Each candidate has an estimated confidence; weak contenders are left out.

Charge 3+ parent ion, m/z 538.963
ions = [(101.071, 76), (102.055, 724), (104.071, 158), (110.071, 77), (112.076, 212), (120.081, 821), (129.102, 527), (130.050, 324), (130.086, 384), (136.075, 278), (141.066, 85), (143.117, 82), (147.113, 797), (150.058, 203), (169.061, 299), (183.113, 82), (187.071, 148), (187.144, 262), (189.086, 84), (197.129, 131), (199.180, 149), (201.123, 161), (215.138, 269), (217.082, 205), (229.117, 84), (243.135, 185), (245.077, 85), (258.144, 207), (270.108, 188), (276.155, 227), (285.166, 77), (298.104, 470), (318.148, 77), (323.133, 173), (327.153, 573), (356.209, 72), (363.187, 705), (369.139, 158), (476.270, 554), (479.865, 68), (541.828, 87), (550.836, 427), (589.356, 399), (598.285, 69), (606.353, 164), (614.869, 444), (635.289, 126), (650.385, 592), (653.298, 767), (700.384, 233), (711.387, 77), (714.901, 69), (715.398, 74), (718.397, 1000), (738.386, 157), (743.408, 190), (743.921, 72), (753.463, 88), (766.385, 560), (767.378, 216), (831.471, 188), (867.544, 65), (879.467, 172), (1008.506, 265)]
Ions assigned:
  147.11 y1 +K
  276.16 y2 +E
  363.19 y3 +S
  476.27 y4 +L
  589.36 y5 +I
  718.40 y6 +E
  831.47 y7 +I
  550.84 y9^2 +RL
  614.87 y10^2 +Q
  650.39 y11^2 +A
  714.90 y12^2 +E
  743.41 y13^2 +G
  187.07 b2 +EG
  129.10 y1-18
  130.09 y1-17
  258.14 y2-18
  700.38 y6-18
  541.83 y9-18^2
  606.35 y10-17^2
  169.06 b2-18
  298.10 b3-18
  369.14 b4-18
  653.30 b6-18
  327.15 b6-18^2
  766.39 b7-18
  879.47 b8-18
  1008.51 b9-18
  102.06 a1
  183.11 int(LS-18)
  189.09 int(SE-28)
  201.12 int(LS)
  215.14 int(IE-28)
  217.08 int(SE)
  243.14 int(IE)
  285.17 int(QR)
  101.07 imm. Q
  715.40 y12^2 isotope
Possible identities:
- EGEAQRLIEILSEK (very high, 99%)
Mods: none | Molecular formula: C69H119N19O25 | Explained intensity: 74% | From protein: Ribosome-binding protein 1 (RRBP1, Q9P2E9) | Position in protein: 664-677 | Taxon: Homo sapiens | Precursor neutral mass: 1613.867 Da

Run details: Origin (species): Homo sapiens. Sample conditions: material: colorectal tissue, microdissected cells (FFPE); clinical group: adenoma. How were the ions fragmented? By HCD.